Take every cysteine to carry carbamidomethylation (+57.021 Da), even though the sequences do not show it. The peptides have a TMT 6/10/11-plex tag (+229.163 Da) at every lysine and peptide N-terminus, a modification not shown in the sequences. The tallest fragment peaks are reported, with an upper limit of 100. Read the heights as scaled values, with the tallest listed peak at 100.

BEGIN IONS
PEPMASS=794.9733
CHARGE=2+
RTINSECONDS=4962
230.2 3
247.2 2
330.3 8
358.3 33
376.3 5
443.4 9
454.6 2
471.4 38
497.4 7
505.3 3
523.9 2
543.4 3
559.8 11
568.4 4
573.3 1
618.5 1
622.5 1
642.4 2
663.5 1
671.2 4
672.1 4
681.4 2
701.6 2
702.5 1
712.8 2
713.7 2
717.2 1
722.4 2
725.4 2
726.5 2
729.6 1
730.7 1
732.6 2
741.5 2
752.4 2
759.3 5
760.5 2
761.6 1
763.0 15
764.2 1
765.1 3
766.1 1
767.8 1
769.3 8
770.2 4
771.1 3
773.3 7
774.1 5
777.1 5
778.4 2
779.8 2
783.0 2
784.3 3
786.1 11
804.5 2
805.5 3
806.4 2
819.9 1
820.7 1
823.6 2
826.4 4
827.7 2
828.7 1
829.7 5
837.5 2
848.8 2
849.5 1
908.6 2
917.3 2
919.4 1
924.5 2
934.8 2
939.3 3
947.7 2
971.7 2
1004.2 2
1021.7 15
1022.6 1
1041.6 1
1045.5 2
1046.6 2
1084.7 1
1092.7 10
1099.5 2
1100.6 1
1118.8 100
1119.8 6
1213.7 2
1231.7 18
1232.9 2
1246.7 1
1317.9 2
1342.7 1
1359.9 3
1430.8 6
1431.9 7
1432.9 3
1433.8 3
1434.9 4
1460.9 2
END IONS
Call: QLPPTAALAPGAPR
Probability correct: 0.99
Modifications: only the fixed ones
Chemical formula: C69[13C]4H122N19[15N]O19
Calculated mass: 1587.9300 Da
Precursor error: +1.3 ppm
Bond coverage: 6 of 13
Source protein: Constitutive coactivator of PPAR-gamma-like protein 2 (FAM120C, Q9NX05)
Position in protein: 42-55
Organism: Homo sapiens
Fragment assignments: 497.4 [y5] | 752.4 [y8] | 823.6 [y9] | 1118.8 [y12] | 559.8 [y12²⁺] | 1231.7 [y13] | 358.3 [b1] | 471.4 [b2] | 837.5 [b6] | 1092.7 [b9] | 1317.9 [b12] | 805.5 [y9-H2O] | 1213.7 [y13-H2O] | 330.3 [a1] | 443.4 [a2] | 1021.7 [b8 or y11] | 786.1 [precursor-H2O²⁺] | 806.4 [y9-H2O M+1] | 1119.8 [y12 M+1] | 1232.9 [y13 M+1]

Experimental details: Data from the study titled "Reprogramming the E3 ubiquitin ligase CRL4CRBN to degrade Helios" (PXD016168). Species sampled: Homo sapiens. Recorded for this sample: run type: fraction series; strain: Jurkat; material: cells; health: T-cell acute lymphoblastic leukemia cell line; time: 4 hours; tmt channels: vehicle (DMSO) x3, ALV1 1 µM, ALV2 1 µM; fraction: 8. Protease used: trypsin. Note that the data were acquired on Orbitrap Fusion Lumos with CID fragmentation. Fragments were measured at unit resolution, so match them within 0.5 m/z.